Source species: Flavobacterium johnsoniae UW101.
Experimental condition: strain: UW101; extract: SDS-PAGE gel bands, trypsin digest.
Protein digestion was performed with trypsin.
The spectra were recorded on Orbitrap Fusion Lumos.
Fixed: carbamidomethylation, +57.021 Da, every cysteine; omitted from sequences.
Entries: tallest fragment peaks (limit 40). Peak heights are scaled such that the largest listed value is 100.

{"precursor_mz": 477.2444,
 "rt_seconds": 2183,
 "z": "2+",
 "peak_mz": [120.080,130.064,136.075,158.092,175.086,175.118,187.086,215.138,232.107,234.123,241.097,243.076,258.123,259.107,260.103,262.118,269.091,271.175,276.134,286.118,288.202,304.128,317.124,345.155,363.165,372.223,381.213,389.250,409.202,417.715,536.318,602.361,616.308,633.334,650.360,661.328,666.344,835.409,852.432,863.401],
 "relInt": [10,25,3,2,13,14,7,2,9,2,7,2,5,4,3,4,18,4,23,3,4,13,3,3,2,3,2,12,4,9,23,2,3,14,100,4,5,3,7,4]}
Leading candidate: TW(+15.99)NFTLR
Certainty: 90%
Error: -2.5 ppm; Intensity explained: 69%; Backbone bonds with an ion: 6 of 6; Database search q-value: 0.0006
Peaks accounted for: 120.080 imm(F), 158.092 y1-NH3, 175.118 y1, 215.138 internal TL, 234.123 internal NF-CO, 262.118 internal NF, 271.175 y2-NH3, 276.134 a2, 286.118 b2-H2O, 288.202 y2, 304.128 b2, 317.124 internal W(+15.99)N, 345.155 internal NFT-H2O, 363.165 internal NFT, 372.223 y3-NH3, 389.250 y3, 417.715 y6-H2O 2+, 536.318 y4, 633.334 y5-NH3, 650.360 y5, 835.409 y6-NH3, 852.432 y6